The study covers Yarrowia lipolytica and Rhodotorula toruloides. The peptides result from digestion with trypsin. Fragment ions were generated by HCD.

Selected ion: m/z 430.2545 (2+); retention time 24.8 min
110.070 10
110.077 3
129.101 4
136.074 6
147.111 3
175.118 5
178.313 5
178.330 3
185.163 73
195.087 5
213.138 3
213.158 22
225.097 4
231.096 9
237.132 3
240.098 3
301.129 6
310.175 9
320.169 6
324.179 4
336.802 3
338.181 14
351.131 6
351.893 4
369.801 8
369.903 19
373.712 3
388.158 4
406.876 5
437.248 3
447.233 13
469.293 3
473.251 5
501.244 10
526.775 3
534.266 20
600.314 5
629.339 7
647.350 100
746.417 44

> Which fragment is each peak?
110.070 = H immonium, 129.101 = y1-H2O, 136.074 = Y immonium, 147.111 = y1, 185.163 = a2, 213.158 = b2, 225.097 = internal SH, 301.129 = internal HY, 310.175 = y2, 320.169 = internal LSH-H2O, 324.179 = y5++, 338.181 = internal LSH, 373.712 = y6++, 388.158 = internal SHY, 437.248 = internal VLSH, 447.233 = y3, 501.244 = internal LSHY, 534.266 = y4, 629.339 = y5-H2O, 647.350 = y5, 746.417 = y6

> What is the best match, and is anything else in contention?
IVLSHYK
Match probability: 0.99

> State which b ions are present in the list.
b2.